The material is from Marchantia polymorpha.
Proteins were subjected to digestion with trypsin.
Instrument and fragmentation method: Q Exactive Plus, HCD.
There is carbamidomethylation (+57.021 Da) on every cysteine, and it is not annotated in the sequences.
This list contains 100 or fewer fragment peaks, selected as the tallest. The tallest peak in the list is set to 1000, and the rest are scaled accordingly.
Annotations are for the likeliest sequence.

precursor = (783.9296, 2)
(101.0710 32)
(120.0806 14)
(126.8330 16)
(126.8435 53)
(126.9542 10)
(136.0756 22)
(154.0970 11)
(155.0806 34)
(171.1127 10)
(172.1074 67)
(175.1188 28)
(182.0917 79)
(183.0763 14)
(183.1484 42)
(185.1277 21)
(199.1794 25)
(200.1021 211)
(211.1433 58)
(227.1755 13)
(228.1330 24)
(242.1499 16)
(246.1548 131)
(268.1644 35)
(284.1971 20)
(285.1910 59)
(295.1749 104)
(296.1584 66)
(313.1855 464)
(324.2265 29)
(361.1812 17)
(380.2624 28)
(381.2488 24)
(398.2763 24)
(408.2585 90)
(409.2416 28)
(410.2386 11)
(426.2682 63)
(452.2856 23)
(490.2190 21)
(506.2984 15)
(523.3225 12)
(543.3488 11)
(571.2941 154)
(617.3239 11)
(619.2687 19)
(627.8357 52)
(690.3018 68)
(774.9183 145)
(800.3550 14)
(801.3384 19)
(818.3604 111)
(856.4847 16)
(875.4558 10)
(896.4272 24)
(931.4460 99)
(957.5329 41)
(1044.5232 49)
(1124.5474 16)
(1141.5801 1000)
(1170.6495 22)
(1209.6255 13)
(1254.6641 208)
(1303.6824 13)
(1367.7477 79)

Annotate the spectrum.
101.0710 is a1, 172.1074 is a2, 175.1188 is y1, 182.0917 is b2-18, 183.0763 is b2-17, 183.1484 is int LP-28, 185.1277 is int AI, 199.1794 is int IL-28, 200.1021 is b2, 211.1433 is int LP, 227.1755 is int IL, 242.1499 is int IQ, 246.1548 is y2, 285.1910 is a3, 295.1749 is b3-18, 296.1584 is b3-17, 313.1855 is b3, 324.2265 is int ILP, 361.1812 is y3, 398.2763 is a4, 408.2585 is b4-18, 409.2416 is b4-17, 426.2682 is b4, 452.2856 is int PLIQ, 490.2190 is y4, 506.2984 is b5-17, 523.3225 is b5, 571.2941 is y10^2+, 619.2687 is y5, 627.8357 is y11^2+, 690.3018 is y6, 774.9183 is p-18^2+, 800.3550 is y7-18, 801.3384 is y7-17, 818.3604 is y7, 931.4460 is y8, 1044.5232 is y9, 1124.5474 is y10-17, 1141.5801 is y10, 1254.6641 is y11, 1303.6824 is b12-18, 1367.7477 is y12

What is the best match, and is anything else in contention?
QAILPLIQAEEDAR (0.99)
Probable second peptide in the scan: LGLLNVTAGANPVSIK (2+, m/z 783.96): 171.1127 is b2, 284.1971 is b3, 543.3488 is y5, 856.4847 is y9, 957.5329 is y10, 1170.6495 is y12